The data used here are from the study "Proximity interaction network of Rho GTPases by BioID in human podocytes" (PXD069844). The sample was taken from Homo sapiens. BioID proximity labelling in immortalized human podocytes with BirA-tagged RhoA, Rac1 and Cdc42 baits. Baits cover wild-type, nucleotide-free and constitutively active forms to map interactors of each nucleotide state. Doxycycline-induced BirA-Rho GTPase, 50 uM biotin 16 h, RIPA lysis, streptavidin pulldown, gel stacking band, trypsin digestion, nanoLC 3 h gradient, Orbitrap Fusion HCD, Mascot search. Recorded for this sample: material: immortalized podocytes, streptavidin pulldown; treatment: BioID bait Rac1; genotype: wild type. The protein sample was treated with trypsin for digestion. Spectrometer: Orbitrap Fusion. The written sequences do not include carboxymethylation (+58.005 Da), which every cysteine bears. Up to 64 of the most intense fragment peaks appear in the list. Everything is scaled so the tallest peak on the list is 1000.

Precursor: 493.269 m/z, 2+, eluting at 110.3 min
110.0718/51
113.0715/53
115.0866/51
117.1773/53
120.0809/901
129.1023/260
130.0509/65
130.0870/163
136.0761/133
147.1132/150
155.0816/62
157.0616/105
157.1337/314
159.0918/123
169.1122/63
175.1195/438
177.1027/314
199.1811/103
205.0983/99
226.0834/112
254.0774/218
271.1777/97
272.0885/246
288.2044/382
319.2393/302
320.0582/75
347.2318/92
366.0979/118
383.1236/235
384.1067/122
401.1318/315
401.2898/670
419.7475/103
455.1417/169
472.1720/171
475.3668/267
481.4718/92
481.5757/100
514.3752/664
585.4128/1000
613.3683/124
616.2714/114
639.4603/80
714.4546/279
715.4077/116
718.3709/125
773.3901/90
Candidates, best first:
1. [+27.9949]-ENEALLLR, 0.85
Modifications: formylation on the N-terminus
Molecular formula: C42H72N12O15
Theoretical neutral mass: 984.5240 Da
Explained intensity: 51%
Backbone bonds with an ion: 6 of 7
Precursor neutral mass: 984.523 Da
What each peak is:
110.0718/51 ?
113.0715/53 ?
115.0866/51 ?
117.1773/53 ?
120.0809/901 ?
129.1023/260 ?
130.0509/65 a1
130.0870/163 ?
136.0761/133 ?
147.1132/150 ?
155.0816/62 ?
157.0616/105 ?
157.1337/314 ?
159.0918/123 ?
169.1122/63 ?
175.1195/438 y1
177.1027/314 ?
199.1811/103 ?
205.0983/99 ?
226.0834/112 ?
254.0774/218 b2-H2O
271.1777/97 y2-NH3
272.0885/246 b2
288.2044/382 y2
319.2393/302 ?
320.0582/75 ?
347.2318/92 ?
366.0979/118 ?
383.1236/235 b3-H2O
384.1067/122 b3-NH3
401.1318/315 b3
401.2898/670 y3
419.7475/103 ?
455.1417/169 b4-NH3
472.1720/171 b4
475.3668/267 ?
481.4718/92 ?
481.5757/100 ?
514.3752/664 y4
585.4128/1000 y5
613.3683/124 ?
616.2714/114 ?
639.4603/80 ?
714.4546/279 y6
715.4077/116 ?
718.3709/125 ?
773.3901/90 ?